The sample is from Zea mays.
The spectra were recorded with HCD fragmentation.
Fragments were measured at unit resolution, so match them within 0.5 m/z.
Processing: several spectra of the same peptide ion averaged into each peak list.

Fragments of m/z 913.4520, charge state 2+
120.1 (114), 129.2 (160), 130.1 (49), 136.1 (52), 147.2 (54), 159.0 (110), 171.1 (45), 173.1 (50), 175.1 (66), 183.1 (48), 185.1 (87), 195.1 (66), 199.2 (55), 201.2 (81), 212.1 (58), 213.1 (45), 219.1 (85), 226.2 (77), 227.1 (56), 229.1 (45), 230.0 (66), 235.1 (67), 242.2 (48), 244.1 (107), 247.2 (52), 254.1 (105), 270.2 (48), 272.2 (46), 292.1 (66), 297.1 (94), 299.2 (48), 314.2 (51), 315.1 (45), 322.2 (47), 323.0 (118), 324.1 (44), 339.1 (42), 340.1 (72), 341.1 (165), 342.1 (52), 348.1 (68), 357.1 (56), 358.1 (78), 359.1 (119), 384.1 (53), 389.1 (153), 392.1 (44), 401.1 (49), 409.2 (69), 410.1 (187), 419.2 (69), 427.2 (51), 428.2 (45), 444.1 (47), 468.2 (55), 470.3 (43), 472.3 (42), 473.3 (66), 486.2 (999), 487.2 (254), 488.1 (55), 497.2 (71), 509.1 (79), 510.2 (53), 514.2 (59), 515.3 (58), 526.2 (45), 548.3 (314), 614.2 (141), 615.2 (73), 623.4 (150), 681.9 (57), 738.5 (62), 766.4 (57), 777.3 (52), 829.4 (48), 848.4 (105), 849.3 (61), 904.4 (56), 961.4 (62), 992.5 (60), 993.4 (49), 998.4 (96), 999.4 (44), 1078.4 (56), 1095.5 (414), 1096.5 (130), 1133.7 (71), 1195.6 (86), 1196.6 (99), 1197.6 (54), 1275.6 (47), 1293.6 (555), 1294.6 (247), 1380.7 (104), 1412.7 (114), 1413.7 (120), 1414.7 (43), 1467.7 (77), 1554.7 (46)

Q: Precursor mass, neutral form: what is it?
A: First m/z − 1.00728, then × 2: 1824.889 Da.

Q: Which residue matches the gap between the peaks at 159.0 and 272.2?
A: The separation is 113.2, consistent with leucine or isoleucine (L/I) at residue mass 113.1.

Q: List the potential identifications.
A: ASISSSPTPPYDLTSFR (99%)

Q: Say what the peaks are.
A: {"1293.6": "y11", "1095.5": "y9", "548.3": "y9++", "1294.6": "y11 iso1", "341.1": "b4-H2O", "623.4": "y5", "1096.5": "y9 iso1", "359.1": "b4", "120.1": "F immonium", "159.0": "b2", "244.1": "a3", "254.1": "b3-H2O", "1380.7": "y12", "1196.6": "y10", "998.4": "y8", "1467.7": "y13", "409.2": "y3", "175.1": "y1", "738.5": "y6", "1078.4": "y9-NH3", "904.4": "parent-H2O++", "1197.6": "y10 iso1", "136.1": "Y immonium", "322.2": "y2", "1275.6": "y11-H2O", "272.2": "b3", "1554.7": "y14", "392.1": "y3-NH3", "999.4": "y8 iso1"}

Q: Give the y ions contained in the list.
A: y1, y2, y3, y5, y6, y8, y9, y10, y11, y12, y13 and y14.

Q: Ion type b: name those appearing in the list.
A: b2, b3 and b4.

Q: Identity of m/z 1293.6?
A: The signal at m/z 1293.6 corresponds to y11, namely the last 11 residues (PTPPYDLTSFR), charge 1+.